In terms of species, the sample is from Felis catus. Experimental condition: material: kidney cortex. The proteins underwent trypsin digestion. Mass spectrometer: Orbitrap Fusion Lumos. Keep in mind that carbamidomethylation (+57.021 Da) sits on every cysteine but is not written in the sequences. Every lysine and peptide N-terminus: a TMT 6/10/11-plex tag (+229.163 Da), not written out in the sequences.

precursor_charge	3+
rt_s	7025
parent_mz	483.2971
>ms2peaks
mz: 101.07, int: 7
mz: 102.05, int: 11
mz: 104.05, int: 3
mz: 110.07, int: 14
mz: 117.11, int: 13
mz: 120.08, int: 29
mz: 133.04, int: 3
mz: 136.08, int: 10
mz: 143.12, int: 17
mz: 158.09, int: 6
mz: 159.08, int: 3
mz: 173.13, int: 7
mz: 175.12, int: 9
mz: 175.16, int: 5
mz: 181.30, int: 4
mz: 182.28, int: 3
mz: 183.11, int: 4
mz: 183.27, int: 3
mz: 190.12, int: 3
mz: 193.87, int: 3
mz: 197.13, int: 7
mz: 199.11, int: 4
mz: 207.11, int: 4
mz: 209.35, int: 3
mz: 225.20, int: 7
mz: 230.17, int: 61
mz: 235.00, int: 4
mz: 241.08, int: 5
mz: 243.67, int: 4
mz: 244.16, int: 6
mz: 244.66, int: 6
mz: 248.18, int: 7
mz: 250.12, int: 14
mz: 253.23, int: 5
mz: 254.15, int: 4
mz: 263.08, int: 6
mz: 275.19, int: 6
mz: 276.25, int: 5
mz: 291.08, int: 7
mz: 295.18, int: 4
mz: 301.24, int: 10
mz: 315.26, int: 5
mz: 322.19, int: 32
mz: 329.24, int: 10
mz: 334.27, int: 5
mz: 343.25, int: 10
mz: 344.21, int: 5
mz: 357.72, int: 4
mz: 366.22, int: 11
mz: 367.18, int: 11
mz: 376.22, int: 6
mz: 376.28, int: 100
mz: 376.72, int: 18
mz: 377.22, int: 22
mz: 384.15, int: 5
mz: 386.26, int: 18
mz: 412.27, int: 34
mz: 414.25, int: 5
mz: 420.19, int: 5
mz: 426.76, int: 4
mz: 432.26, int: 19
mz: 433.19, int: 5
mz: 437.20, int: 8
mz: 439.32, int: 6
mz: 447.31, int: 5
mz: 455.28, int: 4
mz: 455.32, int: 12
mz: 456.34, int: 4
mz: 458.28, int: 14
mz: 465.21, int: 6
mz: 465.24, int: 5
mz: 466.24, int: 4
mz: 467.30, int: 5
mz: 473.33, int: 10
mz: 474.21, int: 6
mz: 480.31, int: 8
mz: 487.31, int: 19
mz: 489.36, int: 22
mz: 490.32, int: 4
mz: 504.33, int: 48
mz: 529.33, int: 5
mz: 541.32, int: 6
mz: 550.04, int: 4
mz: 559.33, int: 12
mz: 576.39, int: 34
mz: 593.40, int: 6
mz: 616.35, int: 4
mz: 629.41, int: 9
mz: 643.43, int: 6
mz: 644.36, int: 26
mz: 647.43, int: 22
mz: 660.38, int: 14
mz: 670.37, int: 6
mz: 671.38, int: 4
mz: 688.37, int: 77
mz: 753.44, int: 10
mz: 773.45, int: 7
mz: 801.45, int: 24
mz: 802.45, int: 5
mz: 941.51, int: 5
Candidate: IDTEIASLK
Probability correct: 0.99
Theoretical neutral mass: 1446.8699 Da; Bonds covered: 8 of 8; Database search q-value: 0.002; Protein's organism: Felis catus; Precursor neutral mass: 1446.869 Da; Order not fixed by the main ion series: none
Peak labels: 102.05: Imm-E | 230.17: cleaved tag | 315.26: a1 | 343.25: b1 | 376.28: y1 | 458.28: b2 | 489.36: y2 | 541.32: b3-18 | 559.33: b3 | 576.39: y3 | 629.41: y4-18 | 647.43: y4 | 660.38: a4 | 688.37: b4 | 801.45: b5 | 941.51: b7-18